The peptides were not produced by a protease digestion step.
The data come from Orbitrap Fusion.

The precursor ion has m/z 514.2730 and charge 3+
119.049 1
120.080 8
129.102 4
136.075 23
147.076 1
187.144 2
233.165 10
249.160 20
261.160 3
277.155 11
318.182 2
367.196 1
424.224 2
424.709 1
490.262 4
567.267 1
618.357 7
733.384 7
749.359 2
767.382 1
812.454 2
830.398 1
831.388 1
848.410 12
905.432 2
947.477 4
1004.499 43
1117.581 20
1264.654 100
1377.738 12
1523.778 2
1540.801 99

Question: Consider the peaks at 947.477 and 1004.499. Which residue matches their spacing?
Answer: Gap 57.022: glycine (G), residue mass 57.021.

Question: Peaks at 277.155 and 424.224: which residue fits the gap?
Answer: That is a gap of 147.069, so it matches phenylalanine (F) (residue mass 147.068).

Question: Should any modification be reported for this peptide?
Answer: Nope.

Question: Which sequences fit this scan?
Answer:
1. YLFIGVDDKSREV - confident

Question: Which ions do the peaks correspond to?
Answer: 120.080 is Imm-F, 136.075 is Imm-Y, 233.165 is int LF-28, 249.160 is a2, 261.160 is int LF, 277.155 is b2, 318.182 is int FIG, 367.196 is y6^2+, 424.224 is b3, 424.709 is y7^2+, 490.262 is y4, 618.357 is y5, 733.384 is y6, 830.398 is y7-18, 831.388 is y7-17, 848.410 is y7, 905.432 is b8-18, 947.477 is y8, 1004.499 is y9, 1117.581 is y10, 1264.654 is y11, 1377.738 is y12, 1540.801 is p

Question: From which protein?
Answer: Schlafen family member 11 (SLFN11, Q7Z7L1), residues 245 to 257.

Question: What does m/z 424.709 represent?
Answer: At m/z 424.709: y7^2+, corresponding to the last 7 residues (DDKSREV), charge 2+.

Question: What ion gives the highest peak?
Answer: You are looking at y11 at m/z 1264.654, which corresponds to the last 11 residues (FIGVDDKSREV), charge 1+.

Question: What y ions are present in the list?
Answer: y4, y5, y6, y7, y8, y9, y10, y11 and y12.